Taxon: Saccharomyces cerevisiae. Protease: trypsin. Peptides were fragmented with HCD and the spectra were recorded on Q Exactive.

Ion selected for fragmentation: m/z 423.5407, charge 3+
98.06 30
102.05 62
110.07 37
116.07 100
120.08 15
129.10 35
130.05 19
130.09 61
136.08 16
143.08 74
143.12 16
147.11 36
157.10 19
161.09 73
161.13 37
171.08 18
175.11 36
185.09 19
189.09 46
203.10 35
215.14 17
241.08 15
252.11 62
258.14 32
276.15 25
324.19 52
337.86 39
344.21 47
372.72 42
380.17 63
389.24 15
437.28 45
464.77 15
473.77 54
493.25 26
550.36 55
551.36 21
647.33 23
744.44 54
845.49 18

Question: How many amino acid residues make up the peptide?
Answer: A total of 10 residues.

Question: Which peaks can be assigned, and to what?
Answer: 147.11 y_1 +K, 276.15 y_2 +E, 389.24 y_3 +I, 647.33 y_5 +EE, 252.11 b_2 +NH, 380.17 b_3 +Q, 493.25 b_4 +L, 129.10 y_1-18, 130.09 y_1-17, 258.14 y_2-18, 102.05 imm. E, 110.07 imm. H

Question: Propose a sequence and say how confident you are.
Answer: NHQLEEEIEK
Posterior probability: 0.99